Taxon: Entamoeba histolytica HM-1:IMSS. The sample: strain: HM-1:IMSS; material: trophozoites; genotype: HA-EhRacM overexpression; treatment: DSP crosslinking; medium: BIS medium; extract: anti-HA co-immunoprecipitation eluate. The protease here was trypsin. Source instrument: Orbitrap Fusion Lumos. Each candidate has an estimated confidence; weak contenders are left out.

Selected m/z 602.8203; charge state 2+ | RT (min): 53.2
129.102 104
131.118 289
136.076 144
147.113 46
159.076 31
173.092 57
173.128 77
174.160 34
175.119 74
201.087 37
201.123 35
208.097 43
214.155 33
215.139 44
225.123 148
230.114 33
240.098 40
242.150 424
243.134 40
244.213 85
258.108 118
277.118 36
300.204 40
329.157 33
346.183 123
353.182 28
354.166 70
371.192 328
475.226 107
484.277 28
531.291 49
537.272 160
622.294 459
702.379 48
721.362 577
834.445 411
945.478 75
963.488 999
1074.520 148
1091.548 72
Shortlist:
* IQEIVFENGR | 0.99
Calculated monoisotopic mass: 1203.6248 Da
Precursor mass error: +1.0 ppm
Explained intensity: 80%
Cleavages seen: 8 of 9
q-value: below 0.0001
Precursor neutral mass: 1203.626 Da
Assigned peaks:
963.488 y8
721.362 y6
622.294 y5
242.150 b2
834.445 y7
371.192 b3
537.272 y9-H2O++
225.123 b2-NH3
1074.520 y9-NH3
346.183 y3
258.108 QE internal
475.226 y4
945.478 y8-H2O
175.119 y1
1091.548 y9
354.166 b3-NH3
215.139 EI-CO internal
243.134 EI internal
240.098 QE-H2O internal
277.118 FE internal
329.157 y3-NH3
230.114 QE-CO internal
214.155 a2
353.182 b3-H2O
484.277 b4